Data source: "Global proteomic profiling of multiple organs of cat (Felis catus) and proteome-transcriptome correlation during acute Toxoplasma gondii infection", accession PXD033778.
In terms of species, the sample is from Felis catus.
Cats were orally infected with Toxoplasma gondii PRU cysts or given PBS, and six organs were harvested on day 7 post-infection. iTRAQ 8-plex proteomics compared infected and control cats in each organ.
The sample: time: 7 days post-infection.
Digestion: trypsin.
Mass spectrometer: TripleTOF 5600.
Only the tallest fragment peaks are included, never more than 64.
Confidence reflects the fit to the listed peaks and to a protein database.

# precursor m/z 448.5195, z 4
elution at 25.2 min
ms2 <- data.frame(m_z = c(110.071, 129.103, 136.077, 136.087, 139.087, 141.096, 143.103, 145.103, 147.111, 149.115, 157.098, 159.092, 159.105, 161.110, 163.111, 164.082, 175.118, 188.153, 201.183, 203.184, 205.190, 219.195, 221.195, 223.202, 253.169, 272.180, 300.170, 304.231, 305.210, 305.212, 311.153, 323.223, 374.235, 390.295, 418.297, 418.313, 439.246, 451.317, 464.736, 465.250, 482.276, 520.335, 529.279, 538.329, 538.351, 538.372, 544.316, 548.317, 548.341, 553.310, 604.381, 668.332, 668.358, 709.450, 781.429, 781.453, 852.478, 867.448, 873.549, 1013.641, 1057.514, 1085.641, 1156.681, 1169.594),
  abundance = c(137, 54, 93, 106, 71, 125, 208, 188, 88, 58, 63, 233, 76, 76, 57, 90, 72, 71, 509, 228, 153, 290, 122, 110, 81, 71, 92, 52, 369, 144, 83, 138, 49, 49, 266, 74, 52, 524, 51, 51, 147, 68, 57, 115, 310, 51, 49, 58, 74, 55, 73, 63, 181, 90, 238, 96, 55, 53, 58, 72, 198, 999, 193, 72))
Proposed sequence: [iTRAQ8plex]-LWIRPDAPSK[iTRAQ8plex] [90%]
PTMs: an iTRAQ 8-plex tag on the N-terminus and an iTRAQ 8-plex tag on K10
Chemical formula: C69[13C]14H135N21[15N]2O20
Calculated monoisotopic mass: 1790.0664 Da
Precursor mass error: -9.8 ppm
Cleavages seen: 6 of 9
Protein: Cystathionine beta-synthase (CBS, A0ABI7ZK01)
Neutral mass: 1790.049 Da
Residues whose order the peaks leave open: I3-D6
Peaks accounted for:
  159.092 Imm-W
  305.212 tag ion
  418.297 b1
  451.317 y1
  482.276 internal-IRPD
  520.335 y2-H2O
  538.351 y2
  604.381 b2
  1085.641 b6
  1156.681 b7